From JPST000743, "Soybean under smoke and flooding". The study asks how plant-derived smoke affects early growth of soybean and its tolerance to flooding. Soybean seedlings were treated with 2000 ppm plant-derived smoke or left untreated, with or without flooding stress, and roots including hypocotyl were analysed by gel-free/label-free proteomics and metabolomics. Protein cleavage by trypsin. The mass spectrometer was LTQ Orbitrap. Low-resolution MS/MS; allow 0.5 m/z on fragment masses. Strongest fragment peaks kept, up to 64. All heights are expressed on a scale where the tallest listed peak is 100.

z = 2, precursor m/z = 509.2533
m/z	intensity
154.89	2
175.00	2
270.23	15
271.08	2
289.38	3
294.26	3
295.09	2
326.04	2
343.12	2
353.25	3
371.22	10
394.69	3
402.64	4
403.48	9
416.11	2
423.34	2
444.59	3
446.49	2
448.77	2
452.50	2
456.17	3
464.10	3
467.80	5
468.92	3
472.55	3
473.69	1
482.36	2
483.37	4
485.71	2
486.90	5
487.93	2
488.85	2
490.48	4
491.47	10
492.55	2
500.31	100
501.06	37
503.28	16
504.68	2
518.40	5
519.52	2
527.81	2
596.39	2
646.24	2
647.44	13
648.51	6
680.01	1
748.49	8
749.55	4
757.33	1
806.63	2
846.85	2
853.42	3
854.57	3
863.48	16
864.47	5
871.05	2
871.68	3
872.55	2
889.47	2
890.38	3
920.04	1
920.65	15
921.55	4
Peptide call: PGDTFPNAAK
Confidence: 99%
Molecular formula: C45H68N12O15 | Theoretical neutral mass: 1016.4927 Da | Bonds covered: 8 of 9 | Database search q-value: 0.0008 | Neutral mass: 1016.492 Da
Peak identities:
270.23: b3
289.38: y3
353.25: b4-H2O
371.22: b4
403.48: y4
482.36: y5-H2O
483.37: y5-NH3
518.40: b5
519.52: b5 isotope
647.44: y6
648.51: y6 isotope
748.49: y7
749.55: y7 isotope
853.42: b9-H2O
854.57: b9-NH3
863.48: y8
864.47: y8 isotope
871.68: b9
920.65: y9
921.55: y9 isotope